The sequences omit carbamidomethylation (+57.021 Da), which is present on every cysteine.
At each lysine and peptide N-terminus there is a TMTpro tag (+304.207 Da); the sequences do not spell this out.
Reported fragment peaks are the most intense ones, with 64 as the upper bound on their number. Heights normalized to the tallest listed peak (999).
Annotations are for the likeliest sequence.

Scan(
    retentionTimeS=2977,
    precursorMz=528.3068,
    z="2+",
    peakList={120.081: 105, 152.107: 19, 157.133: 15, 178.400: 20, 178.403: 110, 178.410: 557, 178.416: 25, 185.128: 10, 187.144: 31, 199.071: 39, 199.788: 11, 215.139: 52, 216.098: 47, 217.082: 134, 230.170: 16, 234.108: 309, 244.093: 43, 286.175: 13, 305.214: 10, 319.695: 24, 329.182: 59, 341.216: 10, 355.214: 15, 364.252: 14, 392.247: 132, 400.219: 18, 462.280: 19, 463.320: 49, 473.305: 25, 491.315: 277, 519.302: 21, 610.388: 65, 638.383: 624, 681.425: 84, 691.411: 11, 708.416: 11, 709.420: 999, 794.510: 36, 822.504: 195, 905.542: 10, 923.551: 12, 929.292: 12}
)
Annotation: 234.108 = y2 | 392.247 = b1 | 491.315 = b2 | 638.383 = b3 | 709.420 = b4 | 822.504 = b5 | 923.551 = b6 | 216.098 = y2-H2O | 217.082 = y2-NH3 | 329.182 = y3-H2O | 400.219 = y4-H2O | 473.305 = b2-H2O | 691.411 = b4-H2O | 905.542 = b6-H2O | 364.252 = a1 | 463.320 = a2 | 610.388 = a3 | 681.425 = a4 | 794.510 = a5 | 519.302 = precursor-H2O++ | 157.133 = int AL-CO | 185.128 = int AL | 187.144 = int LT-CO | 215.139 = int LT | 286.175 = int ALT | 120.081 = immonium F | 305.214 = intact tag
ID: SVFALTN (near certain)
Mods: only the fixed ones | Precursor mass error: +0.7 ppm | Share of listed intensity explained: 78% | Backbone bonds with an ion: 6 of 6 | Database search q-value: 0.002 | Protein's organism: Homo sapiens | Precursor neutral mass: 1054.599 Da | Specificity: one end was not made by the enzyme | Order taken from the database: none

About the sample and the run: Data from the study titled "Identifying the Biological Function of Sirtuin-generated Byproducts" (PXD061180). Sample organism: Homo sapiens. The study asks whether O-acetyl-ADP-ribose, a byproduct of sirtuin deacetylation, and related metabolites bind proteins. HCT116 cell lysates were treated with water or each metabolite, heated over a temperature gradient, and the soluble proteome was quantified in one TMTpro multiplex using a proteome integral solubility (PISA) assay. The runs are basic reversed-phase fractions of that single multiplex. Recorded for this sample: strain: HCT116; material: cell lysate; extract: soluble fraction after 48-58 °C heat gradient; multiplexed treatments: water control, O-acetyl-ADP-ribose, ADP-ribose, nicotinamide, NAD, AMP (1 mM each). Peptides were generated by digestion with trypsin. Mass spectrometer Orbitrap Fusion Lumos, fragmentation HCD.